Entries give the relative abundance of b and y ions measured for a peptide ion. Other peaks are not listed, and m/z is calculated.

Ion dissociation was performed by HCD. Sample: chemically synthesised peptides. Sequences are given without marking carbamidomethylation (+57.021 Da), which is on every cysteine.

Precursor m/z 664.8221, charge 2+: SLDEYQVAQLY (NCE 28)
mz 182.081 intensity 10000 = y1; mz 201.123 intensity 1124 = b2
mz 295.165 intensity 2781 = y2; mz 316.150 intensity 848 = b3
mz 423.224 intensity 410 = y3; mz 445.193 intensity 605 = b4
mz 494.261 intensity 414 = y4; mz 593.329 intensity 337 = y5
mz 736.315 intensity 1063 = b6; mz 835.383 intensity 1597 = b7
mz 884.451 intensity 331 = y7; mz 906.420 intensity 1602 = b8
mz 1034.479 intensity 1356 = b9

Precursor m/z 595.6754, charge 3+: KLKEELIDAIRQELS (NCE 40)
mz 106.050 intensity 10000 = y1; mz 219.134 intensity 2871 = y2
mz 242.186 intensity 5110 = b2; mz 250.166 intensity 99 = b4^2
mz 314.687 intensity 546 = b5^2; mz 348.177 intensity 167 = y3
mz 370.281 intensity 2507 = b3; mz 371.229 intensity 4544 = b6^2
mz 427.771 intensity 496 = b7^2; mz 466.246 intensity 100 = y8^2
mz 476.235 intensity 192 = y4; mz 485.284 intensity 874 = b8^2
mz 520.803 intensity 237 = b9^2; mz 628.366 intensity 3103 = b5
mz 632.336 intensity 3625 = y5; mz 655.396 intensity 1231 = b11^2
mz 719.425 intensity 1283 = b12^2; mz 741.451 intensity 8055 = b6
mz 745.420 intensity 2822 = y6; mz 772.420 intensity 474 = y13^2
mz 783.946 intensity 3303 = b13^2; mz 816.457 intensity 5641 = y7
mz 854.535 intensity 871 = b7; mz 931.484 intensity 9964 = y8
mz 969.562 intensity 575 = b8; mz 1044.568 intensity 1187 = y9
mz 1153.683 intensity 156 = b10

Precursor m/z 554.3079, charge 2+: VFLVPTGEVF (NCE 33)
mz 166.086 intensity 10000 = y1; mz 247.144 intensity 6533 = b2
mz 265.155 intensity 1437 = y2; mz 360.228 intensity 5269 = b3
mz 459.297 intensity 914 = b4; mz 649.319 intensity 2111 = y6
mz 843.461 intensity 1021 = b8

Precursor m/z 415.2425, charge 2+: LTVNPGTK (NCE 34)
mz 147.113 intensity 279 = y1; mz 215.139 intensity 1245 = b2
mz 248.160 intensity 703 = y2; mz 305.182 intensity 739 = y3
mz 402.235 intensity 10000 = y4; mz 428.250 intensity 31 = b4
mz 516.278 intensity 2461 = y5; mz 615.346 intensity 3289 = y6
mz 716.394 intensity 3394 = y7

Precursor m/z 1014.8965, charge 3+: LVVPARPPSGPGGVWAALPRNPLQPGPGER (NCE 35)
mz 175.119 intensity 7554 = y1; mz 181.095 intensity 432 = y3^2
mz 213.160 intensity 8623 = b2; mz 312.228 intensity 1233 = b3
mz 458.236 intensity 1200 = y4; mz 612.310 intensity 4233 = y6
mz 636.419 intensity 4531 = b6; mz 659.355 intensity 2101 = y12^2
mz 740.369 intensity 1034 = y7; mz 771.433 intensity 775 = b16^2
mz 950.505 intensity 3840 = y9; mz 990.070 intensity 1348 = b20^2
mz 1035.056 intensity 1093 = y20^2; mz 1047.092 intensity 1851 = b21^2
mz 1063.566 intensity 760 = y21^2; mz 1064.548 intensity 1691 = y10
mz 1107.082 intensity 706 = y22^2; mz 1152.160 intensity 1003 = b23^2
mz 1155.609 intensity 1793 = y23^2; mz 1204.135 intensity 10000 = y24^2
mz 1216.190 intensity 3499 = b24^2; mz 1284.742 intensity 1198 = b14
mz 1293.227 intensity 1006 = b26^2

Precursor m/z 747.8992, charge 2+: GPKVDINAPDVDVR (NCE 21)
mz 274.187 intensity 8735 = y2; mz 283.176 intensity 1996 = b3
mz 382.245 intensity 3843 = b4; mz 488.283 intensity 1371 = y4
mz 497.272 intensity 1281 = b5; mz 610.356 intensity 3867 = b6
mz 670.862 intensity 1936 = y12^2; mz 700.362 intensity 4092 = y6
mz 771.400 intensity 3567 = y7; mz 795.436 intensity 2332 = b8
mz 885.442 intensity 4077 = y8; mz 1007.516 intensity 1864 = b10
mz 1113.553 intensity 6167 = y10; mz 1221.611 intensity 10000 = b12

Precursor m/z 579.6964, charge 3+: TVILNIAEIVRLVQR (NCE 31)
mz 175.119 intensity 159 = y1; mz 201.123 intensity 2295 = b2
mz 314.207 intensity 626 = b3; mz 385.753 intensity 30 = y6^2
mz 427.292 intensity 77 = b4; mz 442.295 intensity 136 = y7^2
mz 506.817 intensity 158 = y8^2; mz 515.330 intensity 31 = y4
mz 541.334 intensity 29 = b5; mz 542.335 intensity 963 = y9^2
mz 598.877 intensity 643 = y10^2; mz 655.899 intensity 4058 = y11^2
mz 712.441 intensity 5078 = y12^2; mz 768.983 intensity 10000 = y13^2
mz 818.517 intensity 173 = y14^2; mz 1066.651 intensity 82 = b10

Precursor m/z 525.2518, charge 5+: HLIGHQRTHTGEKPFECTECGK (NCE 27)
mz 147.113 intensity 3359 = y1; mz 204.134 intensity 2467 = y2
mz 251.150 intensity 4297 = b2; mz 279.661 intensity 2441 = b5^2
mz 360.865 intensity 3333 = b9^3; mz 364.165 intensity 4717 = y3
mz 377.647 intensity 1594 = y6^2; mz 394.548 intensity 2142 = b10^3
mz 421.256 intensity 1227 = b4; mz 481.208 intensity 1569 = y12^3
mz 493.208 intensity 4207 = y4; mz 499.267 intensity 2947 = b13^3
mz 514.890 intensity 3462 = y13^3; mz 540.794 intensity 6870 = b9^2
mz 594.255 intensity 10000 = y5; mz 594.259 intensity 10000 = y15^3
mz 623.655 intensity 1819 = b16^3; mz 676.999 intensity 2512 = b17^3
mz 688.979 intensity 3975 = y17^3; mz 721.308 intensity 4021 = y12^2
mz 771.832 intensity 3008 = y13^2

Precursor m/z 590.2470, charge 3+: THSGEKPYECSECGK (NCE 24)
mz 147.113 intensity 63 = y1; mz 204.134 intensity 98 = y2
mz 239.114 intensity 3784 = b2; mz 326.146 intensity 468 = b3
mz 364.165 intensity 303 = y3; mz 450.714 intensity 338 = b8^2
mz 512.210 intensity 132 = b5; mz 515.235 intensity 326 = b9^2
mz 565.218 intensity 837 = y9^2; mz 580.240 intensity 261 = y5
mz 629.266 intensity 137 = y10^2; mz 640.305 intensity 256 = b6
mz 703.288 intensity 231 = b12^2; mz 722.298 intensity 1445 = y12^2
mz 740.270 intensity 360 = y6; mz 765.814 intensity 10000 = y13^2
mz 783.303 intensity 117 = b13^2; mz 811.814 intensity 135 = b14^2
mz 869.313 intensity 283 = y7; mz 1032.376 intensity 113 = y8
mz 1129.429 intensity 527 = y9

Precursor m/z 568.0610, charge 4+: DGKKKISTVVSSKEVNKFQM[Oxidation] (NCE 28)
mz 166.053 intensity 10000 = y1; mz 279.174 intensity 531 = b5^2
mz 294.112 intensity 777 = y2; mz 301.151 intensity 257 = b3
mz 335.716 intensity 1105 = b6^2; mz 379.232 intensity 1279 = b7^2
mz 429.756 intensity 1829 = b8^2; mz 441.180 intensity 450 = y3
mz 456.218 intensity 626 = y7^2; mz 479.290 intensity 4795 = b9^2
mz 496.619 intensity 1960 = b14^3; mz 528.824 intensity 3667 = b10^2
mz 529.642 intensity 1790 = b15^3; mz 569.275 intensity 588 = y4
mz 572.340 intensity 804 = b11^2; mz 607.298 intensity 5723 = y10^2
mz 610.355 intensity 366 = b17^3; mz 615.856 intensity 1166 = b12^2
mz 656.832 intensity 8672 = y11^2; mz 657.031 intensity 1511 = y17^3
mz 659.377 intensity 498 = b18^3; mz 679.904 intensity 1447 = b13^2
mz 683.318 intensity 2369 = y5; mz 702.064 intensity 1130 = b19^3
mz 706.366 intensity 2091 = y12^2; mz 744.425 intensity 681 = b14^2
mz 756.890 intensity 1615 = y13^2; mz 782.387 intensity 1709 = y6
mz 800.406 intensity 1554 = y14^2; mz 856.948 intensity 665 = y15^2
mz 911.429 intensity 896 = y7

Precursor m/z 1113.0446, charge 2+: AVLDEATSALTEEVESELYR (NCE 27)
mz 171.113 intensity 1906 = b2; mz 175.119 intensity 1759 = y1
mz 284.197 intensity 1179 = b3; mz 338.182 intensity 1646 = y2
mz 399.224 intensity 1641 = b4; mz 451.266 intensity 2303 = y3
mz 528.266 intensity 2311 = b5; mz 580.309 intensity 1295 = y4
mz 599.304 intensity 2612 = b6; mz 667.341 intensity 3318 = y5
mz 700.351 intensity 1924 = b7; mz 787.383 intensity 1385 = b8
mz 796.384 intensity 4773 = y6; mz 858.420 intensity 2166 = b9
mz 895.452 intensity 2778 = y7; mz 971.504 intensity 1642 = b10
mz 1024.495 intensity 4014 = y8; mz 1072.552 intensity 823 = b11
mz 1153.537 intensity 4421 = y9; mz 1254.585 intensity 10000 = y10
mz 1330.637 intensity 452 = b13; mz 1367.669 intensity 8438 = y11
mz 1438.706 intensity 5088 = y12; mz 1525.738 intensity 5049 = y13
mz 1626.786 intensity 4504 = y14; mz 1697.823 intensity 2089 = y15

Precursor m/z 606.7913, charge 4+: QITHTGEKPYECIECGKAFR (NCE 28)
mz 175.119 intensity 460 = y1; mz 242.150 intensity 1304 = b2
mz 289.674 intensity 324 = y5^2; mz 322.187 intensity 490 = y2
mz 343.198 intensity 326 = b3; mz 369.689 intensity 2180 = y6^2
mz 393.224 intensity 1797 = y3; mz 434.211 intensity 359 = y7^2
mz 490.753 intensity 302 = y8^2; mz 510.567 intensity 8462 = y12^3
mz 521.319 intensity 372 = y4; mz 553.266 intensity 910 = y13^3
mz 570.768 intensity 1373 = y9^2; mz 578.341 intensity 1501 = y5
mz 615.287 intensity 1730 = y15^3; mz 635.282 intensity 2251 = b16^3
mz 635.289 intensity 2251 = y10^2; mz 648.970 intensity 3723 = y16^3
mz 694.656 intensity 2146 = y17^3; mz 716.821 intensity 2010 = y11^2
mz 722.830 intensity 606 = b12^2; mz 728.338 intensity 10000 = y18^3
mz 738.372 intensity 1892 = y6; mz 765.347 intensity 7427 = y12^2
mz 766.033 intensity 866 = y19^3; mz 767.368 intensity 885 = b7
mz 779.372 intensity 459 = b13^2; mz 867.414 intensity 1610 = y7
mz 972.951 intensity 729 = y16^2